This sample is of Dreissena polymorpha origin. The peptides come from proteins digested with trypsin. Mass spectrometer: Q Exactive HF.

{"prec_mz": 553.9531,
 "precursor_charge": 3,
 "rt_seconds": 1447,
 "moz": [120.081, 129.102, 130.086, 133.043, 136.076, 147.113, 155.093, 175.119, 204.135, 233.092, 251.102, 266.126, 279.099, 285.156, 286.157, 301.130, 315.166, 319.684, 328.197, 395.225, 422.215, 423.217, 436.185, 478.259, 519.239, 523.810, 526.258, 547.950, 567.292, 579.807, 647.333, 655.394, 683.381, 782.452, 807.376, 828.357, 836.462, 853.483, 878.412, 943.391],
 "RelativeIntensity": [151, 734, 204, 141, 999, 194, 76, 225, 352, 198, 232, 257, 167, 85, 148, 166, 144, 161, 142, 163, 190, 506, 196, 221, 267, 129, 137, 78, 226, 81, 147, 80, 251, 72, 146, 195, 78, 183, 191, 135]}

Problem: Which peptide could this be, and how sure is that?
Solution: QGLREVVAC[Carbamidomethyl]KDAEGK (prob. 0.99)

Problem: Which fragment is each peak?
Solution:
129.102: y1-H2O+
130.086: y1-NH3+
133.043: C(cam) immonium
147.113: y1+
204.135: y2+
315.166: y3-H2O+
519.239: y5+
547.950: precursor-H2O+++
567.292: b5-NH3+
647.333: y6+
683.381: b6+
782.452: b7+
807.376: y7+
836.462: b8-NH3+
853.483: b8+
878.412: y8+

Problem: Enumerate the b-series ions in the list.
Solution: b6, b7 and b8.

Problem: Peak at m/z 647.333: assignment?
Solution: Ion: y6+. m/z: 647.333. Corresponds to the last 6 residues (KDAEGK), charge 1+.

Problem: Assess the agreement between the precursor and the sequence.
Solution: By calculation the m/z is 553.9543, which means an error of -2.1 ppm.

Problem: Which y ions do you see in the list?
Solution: y1, y2, y5, y6, y7 and y8.